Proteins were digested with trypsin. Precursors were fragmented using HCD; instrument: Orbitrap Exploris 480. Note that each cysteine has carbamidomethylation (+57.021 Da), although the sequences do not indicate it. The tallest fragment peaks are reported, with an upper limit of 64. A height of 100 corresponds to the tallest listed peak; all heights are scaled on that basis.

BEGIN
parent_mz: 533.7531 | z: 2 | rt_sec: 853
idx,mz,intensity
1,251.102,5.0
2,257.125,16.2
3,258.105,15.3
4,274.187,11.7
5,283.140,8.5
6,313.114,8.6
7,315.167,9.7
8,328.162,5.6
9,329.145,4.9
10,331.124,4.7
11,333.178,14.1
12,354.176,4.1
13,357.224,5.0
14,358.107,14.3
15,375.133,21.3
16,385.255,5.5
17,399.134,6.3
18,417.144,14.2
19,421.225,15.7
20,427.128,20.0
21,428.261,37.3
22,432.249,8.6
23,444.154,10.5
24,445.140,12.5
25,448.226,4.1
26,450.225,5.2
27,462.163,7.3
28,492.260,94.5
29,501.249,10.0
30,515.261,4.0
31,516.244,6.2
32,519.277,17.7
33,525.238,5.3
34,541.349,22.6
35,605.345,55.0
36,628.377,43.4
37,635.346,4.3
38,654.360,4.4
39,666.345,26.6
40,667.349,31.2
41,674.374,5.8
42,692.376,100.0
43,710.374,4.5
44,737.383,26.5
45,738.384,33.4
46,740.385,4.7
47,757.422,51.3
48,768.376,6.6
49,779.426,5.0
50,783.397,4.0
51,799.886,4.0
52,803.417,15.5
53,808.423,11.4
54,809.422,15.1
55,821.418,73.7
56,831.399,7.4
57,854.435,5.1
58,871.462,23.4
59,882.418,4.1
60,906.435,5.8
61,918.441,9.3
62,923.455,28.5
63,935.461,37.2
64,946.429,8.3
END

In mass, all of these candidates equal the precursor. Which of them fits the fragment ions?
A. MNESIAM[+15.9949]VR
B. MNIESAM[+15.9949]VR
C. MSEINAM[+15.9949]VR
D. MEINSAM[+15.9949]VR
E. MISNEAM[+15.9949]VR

The answer is A. Number of matched b and y ions: 9 for A, 5 for B, 4 for C, 4 for D and 4 for E.

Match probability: 99%
Labelled peaks: 274.187 y2+, 313.114 NES-H2O internal, 331.124 NES internal, 357.224 y3-CH4SO+, 358.107 b3-NH3+, 375.133 b3+, 421.225 y3+, 428.261 y4-CH4SO+, 444.154 b4-H2O+, 445.140 b4-NH3+, 462.163 b4+, 492.260 y4+, 525.238 precursor-NH3++, 541.349 y5-CH4SO+, 605.345 y5+, 628.377 y6-CH4SO+, 692.376 y6+, 757.422 y7-CH4SO+, 821.418 y7+, 871.462 y8-CH4SO+, 918.441 y8-NH3+, 935.461 y8+
Probable co-eluting peptide: AANAAFSVEGK (2+), giving 257.125 b3+, 328.162 b4+, 333.178 y3+, 432.249 y4+, 519.277 y5+, 666.345 y6+, 737.383 y7+, 808.423 y8+